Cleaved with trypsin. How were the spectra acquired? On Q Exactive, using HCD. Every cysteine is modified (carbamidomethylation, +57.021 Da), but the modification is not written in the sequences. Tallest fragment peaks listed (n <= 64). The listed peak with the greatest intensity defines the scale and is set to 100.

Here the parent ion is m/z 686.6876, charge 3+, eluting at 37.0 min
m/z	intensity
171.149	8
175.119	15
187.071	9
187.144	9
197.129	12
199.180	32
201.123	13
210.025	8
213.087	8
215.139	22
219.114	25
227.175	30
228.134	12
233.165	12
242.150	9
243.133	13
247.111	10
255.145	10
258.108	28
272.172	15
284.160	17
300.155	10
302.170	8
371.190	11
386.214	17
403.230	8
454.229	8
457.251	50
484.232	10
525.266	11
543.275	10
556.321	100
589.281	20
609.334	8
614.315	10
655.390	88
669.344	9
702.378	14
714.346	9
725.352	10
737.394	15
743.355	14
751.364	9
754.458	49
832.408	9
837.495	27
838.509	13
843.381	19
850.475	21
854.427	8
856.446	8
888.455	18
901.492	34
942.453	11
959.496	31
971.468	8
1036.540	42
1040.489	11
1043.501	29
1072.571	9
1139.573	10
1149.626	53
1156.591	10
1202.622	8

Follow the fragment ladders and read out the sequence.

Precursor: m/z 686.6876; charge: 3+; neutral mass: 2057.041 Da.

y series read C-terminus first; origin at water plus a proton (19.018):
y1 175.119: +156.101 = R
y2 272.172: +97.053 = P
y3 386.214: +114.042 = N
y4 457.251: +71.037 = A
y5 556.321: +99.070 = V
y6 655.390: +99.069 = V
y7 754.458: +99.068 = V
y8 901.492: +147.034 = M(+15.99)
y? 1202.622: +301.130 = a gap that this step does not resolve
Gap from the last y ion to MH+: 855.43 = a gap that this step does not resolve

b-ion series, N-terminus onward, starting at 1.007 (a proton):
b? 258.108: +257.101 = maybe A + W, or C(+57.02) + P, or E + Q; order not shown
b? 371.190: +113.082 = L/I
b? 543.275: +172.085 = maybe A + T; order not shown
b? 614.315: +71.040 = A
b? 743.355: +129.040 = E
b? 856.446: +113.091 = L/I
b? 971.468: +115.022 = D

b 971.468 plus y 901.492 differs from the neutral mass plus two protons by 186.10 = maybe W, or S + V; order not shown

Sequence with mass gaps: (257.101 Da)L(172.085 Da)AELD(186.10 Da)M[Oxidation]VVVANPR. Read L as L or I.

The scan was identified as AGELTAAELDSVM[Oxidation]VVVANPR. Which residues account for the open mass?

The gap of 257.101 is AGE, calculated 257.101.
The gap of 172.085 is TA, calculated 172.085.
The gap of 186.10 is SV, calculated 186.100.
Whole peptide: calculated 2057.046 Da, measured 2057.041.

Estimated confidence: very high, 99%
Explained peaks: y1 = 175.12, internal-GE = 187.07, internal-LT-CO = 187.14, internal-LT-H2O = 197.13, internal-LT = 215.14, internal-EL = 243.13, internal-VM[Oxidation] = 247.11, y2-NH3 = 255.15, b3 = 258.11, y2 = 272.17, internal-GEL = 300.16, b4 = 371.19, y3 = 386.21, b5-H2O = 454.23, y4 = 457.25, b6-H2O = 525.27, b6 = 543.28, y5 = 556.32, b7 = 614.32, y6 = 655.39, b8-H2O = 725.35, b8 = 743.36, y7 = 754.46, y8-CH4SO = 837.50, b9 = 856.45, y8 = 901.49, b10 = 971.47, b11-H2O = 1040.49, y11 = 1202.62